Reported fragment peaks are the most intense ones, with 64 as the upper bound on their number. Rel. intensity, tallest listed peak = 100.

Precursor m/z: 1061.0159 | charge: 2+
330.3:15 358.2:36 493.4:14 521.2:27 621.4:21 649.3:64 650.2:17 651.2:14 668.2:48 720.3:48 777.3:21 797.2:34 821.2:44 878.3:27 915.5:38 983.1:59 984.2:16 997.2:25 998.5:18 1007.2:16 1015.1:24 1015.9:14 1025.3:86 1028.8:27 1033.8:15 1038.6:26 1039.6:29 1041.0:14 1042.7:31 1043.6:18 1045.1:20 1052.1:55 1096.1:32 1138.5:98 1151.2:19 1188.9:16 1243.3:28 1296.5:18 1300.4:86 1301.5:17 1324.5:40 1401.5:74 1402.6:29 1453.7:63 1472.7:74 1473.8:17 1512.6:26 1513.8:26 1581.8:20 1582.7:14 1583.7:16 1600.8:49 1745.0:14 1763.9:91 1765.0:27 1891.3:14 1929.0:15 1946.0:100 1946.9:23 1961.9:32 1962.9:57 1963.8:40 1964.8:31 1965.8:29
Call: [TMT6plex]-QYQATGFLWEQYSDR
P(correct): 99%
Mods: a TMT 6/10/11-plex tag on the N-terminus
Calculated monoisotopic mass: 2120.0166 Da
Mass error: +0.3 ppm
Intensity explained: 65%
Bonds covered: 12 of 14
Neutral mass: 2120.017 Da
Order taken from the database: S13-R15
Matched peaks:
y5	668.2
y6	797.2
y7	983.1
y8	1096.1
y9	1243.3
y10	1300.4
y11	1401.5
y12	1472.7
y13	1600.8
y14	1763.9
b1	358.2
b2	521.2
b3	649.3
b4	720.3
b5	821.2
b6	878.3
b7	1025.3
b8	1138.5
b9	1324.5
b10	1453.7
b11	1581.8
b12	1745.0
y13-NH3	1583.7
a1	330.3
a2	493.4
a3	621.4
a9	1296.5
prec-H2O²⁺	1052.1
b3 M+1	650.2
y7 M+1	984.2
y10 M+1	1301.5
y11 M+1	1402.6
y12 M+1	1473.8
b11 M+1	1582.7
y14 M+1	1765.0

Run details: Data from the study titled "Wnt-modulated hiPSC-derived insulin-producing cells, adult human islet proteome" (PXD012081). The material is from Homo sapiens. Sample details: run type: fraction series; material: hiPSC-derived pancreatic endocrine cells and adult pancreatic islets (mixed in TMT pool); extract: basic pH reversed-phase peptide fraction. The protease used was trypsin. Fragment spectra were generated by CID and measured on Orbitrap Fusion. MS2 resolution: low (0.5 m/z tolerance).